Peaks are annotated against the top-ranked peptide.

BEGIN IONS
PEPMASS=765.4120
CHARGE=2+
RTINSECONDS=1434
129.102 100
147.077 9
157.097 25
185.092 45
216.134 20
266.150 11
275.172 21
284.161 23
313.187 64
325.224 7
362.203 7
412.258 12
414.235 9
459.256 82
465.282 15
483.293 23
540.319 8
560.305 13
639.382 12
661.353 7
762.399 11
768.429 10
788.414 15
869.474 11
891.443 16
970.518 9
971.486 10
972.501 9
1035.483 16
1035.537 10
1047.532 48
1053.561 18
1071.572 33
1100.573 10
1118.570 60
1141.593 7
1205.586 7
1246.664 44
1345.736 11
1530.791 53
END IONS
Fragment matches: y1+ +Q = 147.077, y2+ +K = 275.172, y3+ +S = 362.203, y4+ +P = 459.256, y5+ +T = 560.305, y6+ +T = 661.353, y7+ +T = 762.399, y8+ +E = 891.443, y10+ +GV = 1047.532, y11+ +A = 1118.570, y12+ +K = 1246.664, y13+ +V = 1345.736, b2+ +SP = 185.092, b3+ +V = 284.161, b4+ +K = 412.258, b5+ +A = 483.293, b6+ +G = 540.319, b7+ +V = 639.382, b8+ +E = 768.429, b9+ +T = 869.474, b10+ +T = 970.518, b11+ +T = 1071.572, y9-H2O+ = 972.501, b3-H2O+ = 266.150, b5-H2O+ = 465.282, b11-H2O+ = 1053.561, a2+ = 157.097, internal SK = 216.134, internal PSK = 313.187, internal PVK = 325.224, internal TPSK = 414.235
Match: SPVKAGVETTTPSKQ (99%)
Mods: none
Explained intensity: 75%
Bonds covered: 13 of 14
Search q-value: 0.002
Order not shown by the fragments: S1-P2

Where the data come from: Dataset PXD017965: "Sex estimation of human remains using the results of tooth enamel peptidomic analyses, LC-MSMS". Sample from Homo sapiens. Recorded for this sample: material: tooth enamel (archaeological remains). Undigested sample; no protease applied. The instrument was Q Exactive.